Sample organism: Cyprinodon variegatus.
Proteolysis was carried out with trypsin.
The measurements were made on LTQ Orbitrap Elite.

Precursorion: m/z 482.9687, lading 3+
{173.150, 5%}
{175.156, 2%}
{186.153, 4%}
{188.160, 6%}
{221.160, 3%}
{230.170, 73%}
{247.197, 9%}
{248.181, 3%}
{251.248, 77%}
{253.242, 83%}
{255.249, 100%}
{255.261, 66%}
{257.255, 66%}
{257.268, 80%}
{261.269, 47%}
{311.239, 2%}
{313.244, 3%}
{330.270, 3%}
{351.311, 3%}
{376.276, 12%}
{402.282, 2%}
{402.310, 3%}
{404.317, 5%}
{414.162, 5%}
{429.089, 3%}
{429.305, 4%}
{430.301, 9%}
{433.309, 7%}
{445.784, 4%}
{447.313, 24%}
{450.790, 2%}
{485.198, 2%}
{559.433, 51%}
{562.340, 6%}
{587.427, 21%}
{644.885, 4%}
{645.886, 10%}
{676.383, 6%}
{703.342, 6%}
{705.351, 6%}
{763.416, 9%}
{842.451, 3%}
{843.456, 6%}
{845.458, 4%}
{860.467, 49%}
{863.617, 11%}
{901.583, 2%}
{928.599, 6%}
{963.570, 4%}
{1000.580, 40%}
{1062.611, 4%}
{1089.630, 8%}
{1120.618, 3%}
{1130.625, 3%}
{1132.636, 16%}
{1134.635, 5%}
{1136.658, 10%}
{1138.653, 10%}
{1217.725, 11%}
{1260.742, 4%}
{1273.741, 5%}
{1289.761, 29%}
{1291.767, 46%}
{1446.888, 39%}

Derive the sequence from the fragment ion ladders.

With a charge of 3+, the precursor at m/z 482.9687 amounts to 1445.884 Da as a neutral molecule.

y ions in order from the C-terminus, measured from water plus a proton (19.018):
y1 376.276: +357.258 = K(+229.16)
y2 447.313: +71.037 = A
y3 562.340: +115.027 = D
y4 676.383: +114.043 = N
y5 763.416: +87.033 = S
y6 860.467: +97.051 = P
Step from the last y ion to MH+: 586.42 = K(+229.16) with the terminal +229.16

From a start of one proton (1.007), the b ions read from the N-terminal end:
b1 587.427: +586.420 = K(+229.16) with the terminal +229.16
b 1000.580: +413.153 = an open gap
Mass difference, last b ion to MH+ minus H2O: 428.30 = a gap that may be A + K(+229.16) (this step gives no order)

The match is the peptide (tmt)-K(tmt)PSNDAK(tmt). Its calculated mass is 1445.881 Da.

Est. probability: 99%
Peak annotations: 230.170 whole tag | 376.276 y1 | 429.305 y2-H2O | 447.313 y2 | 559.433 a1 | 562.340 y3 | 587.427 b1 | 676.383 y4 | 763.416 y5 | 842.451 y6-H2O | 860.467 y6 | 1000.580 b5 | 1446.888 precursor